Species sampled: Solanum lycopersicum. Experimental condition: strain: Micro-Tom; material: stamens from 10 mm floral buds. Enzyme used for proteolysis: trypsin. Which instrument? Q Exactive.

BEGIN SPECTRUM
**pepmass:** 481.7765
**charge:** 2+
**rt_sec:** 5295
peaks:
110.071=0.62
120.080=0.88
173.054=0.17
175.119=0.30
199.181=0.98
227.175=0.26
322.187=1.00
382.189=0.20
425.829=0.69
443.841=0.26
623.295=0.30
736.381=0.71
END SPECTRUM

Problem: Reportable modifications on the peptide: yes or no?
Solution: No modifications to list.

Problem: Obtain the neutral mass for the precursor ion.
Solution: Result 961.538 Da; calc: (m/z − 1.00728) × 2.

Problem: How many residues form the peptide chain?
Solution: The peptide is 7 residues long.

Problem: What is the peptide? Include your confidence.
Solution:
- LIIWDFR [98%]

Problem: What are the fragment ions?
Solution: immonium F at 120.080 | y1 at 175.119 | a2 at 199.181 | b2 at 227.175 | y2 at 322.187 | y4 at 623.295 | y5 at 736.381

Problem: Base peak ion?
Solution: m/z 322.187 represents y2, namely the last 2 residues (FR), charge 1+.

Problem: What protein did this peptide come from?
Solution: Histone-binding protein RBBP4-like N-terminal domain-containing protein (LOC101266569, A0A3Q7EU86), residues 240 to 246.